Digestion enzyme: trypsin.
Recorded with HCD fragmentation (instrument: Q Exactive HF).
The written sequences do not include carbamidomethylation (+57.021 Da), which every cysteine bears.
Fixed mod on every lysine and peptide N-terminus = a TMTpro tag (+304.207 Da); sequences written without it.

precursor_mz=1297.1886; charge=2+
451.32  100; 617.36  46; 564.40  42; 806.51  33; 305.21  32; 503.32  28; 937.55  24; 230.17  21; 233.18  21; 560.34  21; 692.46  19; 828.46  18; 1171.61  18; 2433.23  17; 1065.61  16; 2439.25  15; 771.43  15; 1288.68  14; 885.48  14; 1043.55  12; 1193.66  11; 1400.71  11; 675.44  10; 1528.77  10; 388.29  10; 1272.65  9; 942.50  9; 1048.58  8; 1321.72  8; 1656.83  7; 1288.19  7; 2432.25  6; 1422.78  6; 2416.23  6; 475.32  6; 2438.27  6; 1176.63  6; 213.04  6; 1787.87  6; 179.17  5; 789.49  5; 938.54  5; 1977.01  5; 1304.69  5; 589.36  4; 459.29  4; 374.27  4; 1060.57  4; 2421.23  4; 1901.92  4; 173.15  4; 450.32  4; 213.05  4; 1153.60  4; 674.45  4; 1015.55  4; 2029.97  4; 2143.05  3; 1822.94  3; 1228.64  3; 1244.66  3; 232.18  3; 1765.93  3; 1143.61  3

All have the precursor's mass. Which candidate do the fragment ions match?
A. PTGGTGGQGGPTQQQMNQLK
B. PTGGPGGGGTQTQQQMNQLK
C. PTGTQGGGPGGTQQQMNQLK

PTGGPGGGGTQTQQQMNQLK, labeled B. Matches (b and y ions) = 22 for A, 29 for B and 20 for C.

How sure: very high, 99%
Peak labels: {"451.32": "y1", "564.40": "y2", "692.46": "y3", "806.51": "y4", "937.55": "y5", "1065.61": "y6", "1193.66": "y7", "1321.72": "y8", "1422.78": "y9", "1765.93": "y13", "1822.94": "y14", "1977.01": "y16", "503.32": "b2", "560.34": "b3", "617.36": "b4", "771.43": "b6", "828.46": "b7", "885.48": "b8", "942.50": "b9", "1043.55": "b10", "1171.61": "b11", "1272.65": "b12", "1400.71": "b13", "1528.77": "b14", "1656.83": "b15", "1787.87": "b16", "1901.92": "b17", "2029.97": "b18", "2143.05": "b19", "674.45": "y3-H2O", "675.44": "y3-NH3", "789.49": "y4-NH3", "1048.58": "y6-NH3", "1176.63": "y7-NH3", "1304.69": "y8-NH3", "1153.60": "b11-H2O", "374.27": "a1", "475.32": "a2", "589.36": "a4", "1015.55": "a10", "1143.61": "a11", "1244.66": "a12", "1288.19": "precursor-H2O^2+", "1288.68": "precursor-NH3^2+", "305.21": "cleaved tag"}